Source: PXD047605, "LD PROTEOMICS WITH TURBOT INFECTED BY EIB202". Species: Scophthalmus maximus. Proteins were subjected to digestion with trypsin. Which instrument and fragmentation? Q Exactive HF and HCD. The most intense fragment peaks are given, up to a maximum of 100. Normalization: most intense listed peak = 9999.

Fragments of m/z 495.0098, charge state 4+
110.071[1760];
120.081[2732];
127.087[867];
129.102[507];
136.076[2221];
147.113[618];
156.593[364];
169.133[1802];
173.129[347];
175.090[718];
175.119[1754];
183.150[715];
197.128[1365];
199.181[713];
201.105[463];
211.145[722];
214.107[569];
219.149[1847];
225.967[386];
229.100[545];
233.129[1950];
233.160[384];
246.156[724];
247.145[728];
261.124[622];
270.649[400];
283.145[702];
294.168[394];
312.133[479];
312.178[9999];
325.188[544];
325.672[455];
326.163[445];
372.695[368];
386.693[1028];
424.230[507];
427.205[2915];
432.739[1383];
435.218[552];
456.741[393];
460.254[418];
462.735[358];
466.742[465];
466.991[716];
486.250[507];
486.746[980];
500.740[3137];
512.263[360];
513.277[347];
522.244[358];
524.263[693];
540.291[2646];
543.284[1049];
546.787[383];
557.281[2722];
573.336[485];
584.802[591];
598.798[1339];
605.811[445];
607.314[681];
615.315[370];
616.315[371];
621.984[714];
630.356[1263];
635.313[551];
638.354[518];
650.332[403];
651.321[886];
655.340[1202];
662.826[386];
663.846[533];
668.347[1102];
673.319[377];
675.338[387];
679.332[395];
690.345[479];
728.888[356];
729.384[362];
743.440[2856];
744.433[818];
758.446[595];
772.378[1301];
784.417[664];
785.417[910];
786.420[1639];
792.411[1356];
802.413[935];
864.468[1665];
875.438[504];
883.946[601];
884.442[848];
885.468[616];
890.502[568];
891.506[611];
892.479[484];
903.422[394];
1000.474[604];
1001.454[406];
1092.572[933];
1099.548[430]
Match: IPYFNIHPMPVQLN(+0.98)HR
Confidence in the match: 99%
PTMs: deamidation on N14
Molecular formula: C92H137N25O22S
Calculated monoisotopic mass: 1976.0091 Da
Precursor error: +0.5 ppm
Intensity explained: 58%
Neutral mass: 1976.010 Da
Ions assigned:
110.071 → imm(H)
120.081 → imm(F)
136.076 → imm(Y)
156.593 → y2++
169.133 → internal PV-CO
175.119 → y1
183.150 → a2
197.128 → internal PV
201.105 → internal PM-CO
211.145 → b2
214.107 → y3++
229.100 → internal PM
233.129 → internal PY-CO
261.124 → internal PY
270.649 → y4++
294.168 → y2-H2O
312.178 → y2
325.188 → internal PVQ
326.163 → y5-NH3++
424.230 → y7-NH3++
427.205 → y3
432.739 → y7++
466.742 → y15++++
466.991 → y15++++ iso1
486.250 → y12+++
512.263 → internal FNIH
540.291 → y4
546.787 → y9++
557.281 → b9++
605.811 → b10++
615.315 → y10++
621.984 → y15+++
635.313 → b5
651.321 → y5-NH3
655.340 → b11++
668.347 → y5
728.888 → y12++
729.384 → y12++ iso1
772.378 → internal PYFNIH
802.413 → y13++
864.468 → y7
875.438 → y14-NH3++
883.946 → y14++
884.442 → y14++ iso1
885.468 → b7
1092.572 → y9